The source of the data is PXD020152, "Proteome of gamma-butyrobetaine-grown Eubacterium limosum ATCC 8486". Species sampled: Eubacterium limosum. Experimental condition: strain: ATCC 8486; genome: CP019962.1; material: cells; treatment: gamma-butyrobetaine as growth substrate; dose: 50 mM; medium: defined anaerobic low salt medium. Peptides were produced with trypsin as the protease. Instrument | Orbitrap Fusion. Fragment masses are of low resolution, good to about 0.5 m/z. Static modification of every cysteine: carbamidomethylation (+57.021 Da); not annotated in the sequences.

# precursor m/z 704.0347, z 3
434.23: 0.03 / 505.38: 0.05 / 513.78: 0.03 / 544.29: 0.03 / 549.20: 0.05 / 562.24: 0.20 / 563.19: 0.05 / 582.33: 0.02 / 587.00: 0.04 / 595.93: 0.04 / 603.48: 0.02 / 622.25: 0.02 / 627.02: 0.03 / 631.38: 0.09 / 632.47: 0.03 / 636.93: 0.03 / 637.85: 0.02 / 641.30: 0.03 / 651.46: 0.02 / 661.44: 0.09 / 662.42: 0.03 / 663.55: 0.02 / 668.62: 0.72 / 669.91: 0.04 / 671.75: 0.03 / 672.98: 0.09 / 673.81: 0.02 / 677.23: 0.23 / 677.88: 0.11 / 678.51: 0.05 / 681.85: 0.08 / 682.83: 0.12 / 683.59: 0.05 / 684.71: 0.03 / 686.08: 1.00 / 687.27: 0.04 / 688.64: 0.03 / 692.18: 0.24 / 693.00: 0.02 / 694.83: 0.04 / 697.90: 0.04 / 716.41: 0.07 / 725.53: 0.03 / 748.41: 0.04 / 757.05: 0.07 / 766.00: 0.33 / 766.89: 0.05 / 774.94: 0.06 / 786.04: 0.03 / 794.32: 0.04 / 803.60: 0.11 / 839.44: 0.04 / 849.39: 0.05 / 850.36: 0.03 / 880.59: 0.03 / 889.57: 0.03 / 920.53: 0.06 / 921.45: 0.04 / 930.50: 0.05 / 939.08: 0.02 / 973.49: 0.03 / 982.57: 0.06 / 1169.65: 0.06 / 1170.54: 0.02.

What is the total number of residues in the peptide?
A total of 21 residues.

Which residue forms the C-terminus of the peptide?
K = lysine.

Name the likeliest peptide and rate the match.
LATLYGHM(+15.99)SSIATSVGATVSK (high)

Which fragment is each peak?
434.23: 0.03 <y4> / 505.38: 0.05 <y5> / 513.78: 0.03 <unknown> / 544.29: 0.03 <unknown> / 549.20: 0.05 <unknown> / 562.24: 0.20 <y6 or b5> / 563.19: 0.05 <unknown> / 582.33: 0.02 <unknown> / 587.00: 0.04 <unknown> / 595.93: 0.04 <unknown> / 603.48: 0.02 <unknown> / 622.25: 0.02 <unknown> / 627.02: 0.03 <unknown> / 631.38: 0.09 <b12^2> / 632.47: 0.03 <unknown> / 636.93: 0.03 <unknown> / 637.85: 0.02 <unknown> / 641.30: 0.03 <unknown> / 651.46: 0.02 <unknown> / 661.44: 0.09 <y7> / 662.42: 0.03 <y7+i> / 663.55: 0.02 <unknown> / 668.62: 0.72 <unknown> / 669.91: 0.04 <unknown> / 671.75: 0.03 <unknown> / 672.98: 0.09 <b13-18^2> / 673.81: 0.02 <unknown> / 677.23: 0.23 <unknown> / 677.88: 0.11 <y14^2> / 678.51: 0.05 <unknown> / 681.85: 0.08 <b13^2> / 682.83: 0.12 <unknown> / 683.59: 0.05 <unknown> / 684.71: 0.03 <unknown> / 686.08: 1.00 <unknown> / 687.27: 0.04 <unknown> / 688.64: 0.03 <unknown> / 692.18: 0.24 <unknown> / 693.00: 0.02 <unknown> / 694.83: 0.04 <unknown> / 697.90: 0.04 <unknown> / 716.41: 0.07 <unknown> / 725.53: 0.03 <unknown> / 748.41: 0.04 <y8> / 757.05: 0.07 <unknown> / 766.00: 0.33 <b15-18^2 or y16-18^2> / 766.89: 0.05 <unknown> / 774.94: 0.06 <unknown> / 786.04: 0.03 <unknown> / 794.32: 0.04 <unknown> / 803.60: 0.11 <b16^2> / 839.44: 0.04 <unknown> / 849.39: 0.05 <y9> / 850.36: 0.03 <y9+i> / 880.59: 0.03 <unknown> / 889.57: 0.03 <unknown> / 920.53: 0.06 <y10> / 921.45: 0.04 <y10+i> / 930.50: 0.05 <unknown> / 939.08: 0.02 <unknown> / 973.49: 0.03 <unknown> / 982.57: 0.06 <unknown> / 1169.65: 0.06 <unknown> / 1170.54: 0.02 <unknown>.

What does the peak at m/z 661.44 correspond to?
The peak at m/z 661.44 is assigned to y7, which represents the last 7 residues (VGATVSK), charge 1+.

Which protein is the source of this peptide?
Peptidoglycan DD-metalloendopeptidase family protein (B2M23_00220, A0AAC9QQD0), residues 313 to 333; it is shared, with other genes numbering 1.

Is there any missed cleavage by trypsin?
No site was missed.